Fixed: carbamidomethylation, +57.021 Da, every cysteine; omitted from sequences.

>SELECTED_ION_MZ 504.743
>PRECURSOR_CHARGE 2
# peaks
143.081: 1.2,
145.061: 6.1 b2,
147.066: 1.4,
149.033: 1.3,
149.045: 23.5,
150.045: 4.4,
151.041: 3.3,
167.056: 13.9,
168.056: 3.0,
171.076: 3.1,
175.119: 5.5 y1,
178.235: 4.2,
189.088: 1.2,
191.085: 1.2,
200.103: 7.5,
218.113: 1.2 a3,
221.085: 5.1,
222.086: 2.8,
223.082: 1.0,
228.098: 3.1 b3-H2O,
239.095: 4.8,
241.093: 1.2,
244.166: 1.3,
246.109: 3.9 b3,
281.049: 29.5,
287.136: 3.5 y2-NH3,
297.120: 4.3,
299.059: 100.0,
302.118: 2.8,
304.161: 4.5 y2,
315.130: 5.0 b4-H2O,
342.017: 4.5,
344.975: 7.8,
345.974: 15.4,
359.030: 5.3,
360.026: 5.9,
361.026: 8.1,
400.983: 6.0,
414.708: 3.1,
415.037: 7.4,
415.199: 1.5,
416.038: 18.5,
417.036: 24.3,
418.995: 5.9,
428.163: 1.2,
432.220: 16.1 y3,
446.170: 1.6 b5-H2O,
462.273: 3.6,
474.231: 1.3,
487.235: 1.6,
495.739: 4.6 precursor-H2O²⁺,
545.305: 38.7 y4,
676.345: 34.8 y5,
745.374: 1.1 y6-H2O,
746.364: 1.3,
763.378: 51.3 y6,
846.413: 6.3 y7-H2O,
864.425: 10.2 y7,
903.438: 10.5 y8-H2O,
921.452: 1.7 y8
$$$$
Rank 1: SGTSMLQER [confident]
Intensity explained: 38%
Bonds covered: 8 of 8
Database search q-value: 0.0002
Protein match: Uncharacterized protein LOC113494601 isoform X1 (LOC113494601, A0A7E5VKL8)

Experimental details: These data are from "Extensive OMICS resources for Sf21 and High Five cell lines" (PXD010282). The study's record names Spodoptera frugiperda and Trichoplusia ni. Sample details: strain: High Five; material: cells; extract: tryptic peptides, high pH reversed-phase prefractionated; method: MaxQuant Andromeda peak list, HCD FTMS. Enzymatic digestion was performed using trypsin. These are deconvoluted peaks, so an ion of higher charge, the precursor included, can appear at its 1+ m/z.